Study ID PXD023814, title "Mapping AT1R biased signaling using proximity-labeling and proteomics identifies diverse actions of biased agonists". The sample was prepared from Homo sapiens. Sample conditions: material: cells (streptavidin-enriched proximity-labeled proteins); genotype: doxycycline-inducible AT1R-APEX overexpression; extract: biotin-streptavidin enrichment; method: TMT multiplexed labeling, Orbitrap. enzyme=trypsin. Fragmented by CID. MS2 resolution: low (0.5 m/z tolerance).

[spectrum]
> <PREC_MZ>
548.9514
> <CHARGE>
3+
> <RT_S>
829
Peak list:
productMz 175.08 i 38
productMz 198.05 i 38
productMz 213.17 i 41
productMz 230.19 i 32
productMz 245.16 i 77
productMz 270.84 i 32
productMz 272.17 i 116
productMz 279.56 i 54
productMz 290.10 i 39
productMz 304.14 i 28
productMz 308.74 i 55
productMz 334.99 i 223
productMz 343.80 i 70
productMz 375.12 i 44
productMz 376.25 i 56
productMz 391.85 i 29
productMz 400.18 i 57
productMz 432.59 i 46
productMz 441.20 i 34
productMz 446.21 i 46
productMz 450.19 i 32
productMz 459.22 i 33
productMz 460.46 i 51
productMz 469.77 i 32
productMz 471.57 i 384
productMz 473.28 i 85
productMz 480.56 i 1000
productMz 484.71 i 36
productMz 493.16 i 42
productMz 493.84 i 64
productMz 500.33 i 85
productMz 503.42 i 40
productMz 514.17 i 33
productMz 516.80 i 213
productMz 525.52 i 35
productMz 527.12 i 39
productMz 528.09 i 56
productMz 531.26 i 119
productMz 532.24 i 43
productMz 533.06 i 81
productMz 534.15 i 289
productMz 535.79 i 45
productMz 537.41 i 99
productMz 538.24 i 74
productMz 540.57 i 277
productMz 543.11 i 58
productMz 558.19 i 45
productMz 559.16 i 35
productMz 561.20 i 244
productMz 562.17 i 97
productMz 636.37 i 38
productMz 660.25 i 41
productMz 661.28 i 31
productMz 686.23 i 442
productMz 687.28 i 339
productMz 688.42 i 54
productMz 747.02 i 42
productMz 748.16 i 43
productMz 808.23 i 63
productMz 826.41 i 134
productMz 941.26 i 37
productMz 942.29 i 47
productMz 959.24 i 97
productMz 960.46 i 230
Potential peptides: {"[+229.1629]-AVASQPDSVDAAER": "99%"}
Elemental formula: C65[13C]4H114N19[15N]O26
Monoisotopic mass: 1643.8318 Da
Explained intensity: 38%
Neutral mass: 1643.832 Da
Residues the ladder does not order: A1-V2, A3-S4, P6-S8
Fragment assignments:
175.08: y1 +R
304.14: y2 +E
375.12: y3 +A
446.21: y4 +A
561.20: y5 +D
660.25: y6 +V
959.24: y9 +PDS
480.56: y9++
400.18: b2 +[+229.1629]-AV
558.19: b4 +AS
686.23: b5 +Q
534.15: b9-H2O++ or b9-NH3++
562.17: y5 isotope